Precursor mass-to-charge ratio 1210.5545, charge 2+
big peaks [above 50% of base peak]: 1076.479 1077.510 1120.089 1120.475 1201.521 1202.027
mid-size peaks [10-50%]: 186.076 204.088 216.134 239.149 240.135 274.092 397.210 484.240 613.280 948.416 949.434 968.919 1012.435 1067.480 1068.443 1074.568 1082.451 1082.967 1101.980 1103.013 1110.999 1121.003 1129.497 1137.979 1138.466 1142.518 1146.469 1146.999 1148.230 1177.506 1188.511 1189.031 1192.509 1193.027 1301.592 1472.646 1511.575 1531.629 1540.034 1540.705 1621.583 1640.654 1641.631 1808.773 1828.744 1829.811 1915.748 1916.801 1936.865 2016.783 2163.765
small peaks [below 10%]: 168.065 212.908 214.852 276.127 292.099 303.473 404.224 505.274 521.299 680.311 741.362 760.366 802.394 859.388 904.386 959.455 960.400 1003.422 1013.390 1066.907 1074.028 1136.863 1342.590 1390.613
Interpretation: KQFTSSTSYNRGDSTFESKSY (confidence 0.90)
Mods: none; Elemental formula: C104H154N28O39; Calculated monoisotopic mass: 2419.0928 Da; Error: +0.7 ppm; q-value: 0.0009; Protein: Fibrinogen alpha chain (FGA, P02671); Protein positions: 581-601; Taxon: Homo sapiens; Measured neutral mass: 2419.094 Da; Stretches of unproven order: K1-F3, S5-Y9, N10-R11, G12-D13, S14-T15, K19-Y21
Fragment matches: 239.149 = b2-H2O | 240.135 = b2-NH3 | 397.210 = y3 | 404.224 = b3 | 484.240 = y4 | 505.274 = b4 | 613.280 = y5 | 760.366 = y6 | 948.416 = y8 | 968.919 = b17^2 | 1012.435 = b18^2 | 1067.480 = b19-H2O^2 | 1110.999 = b20-H2O^2 | 1120.475 = y10 | 1137.979 = y20-NH3^2 | 1202.027 = precursor-NH3^2 | 1390.613 = y12 | 1936.865 = b17

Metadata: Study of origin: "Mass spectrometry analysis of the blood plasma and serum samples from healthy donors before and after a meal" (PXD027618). The material is from Homo sapiens. Healthy donors gave serum before a meal and 3, 5, 7 and 9 h after a meal to follow how microbiota-derived (non-human) peptides in the bloodstream change over time after food intake. Serum peptidomes were searched against a combined human and human-microbiota protein database. Sample conditions: material: blood serum; clinical group: healthy; extract: endogenous peptides (below 10 kDa ultrafiltrate, C18 desalted). The analysis was done without digesting the sample with a protease. Mass spectrometer used: Q Exactive HF.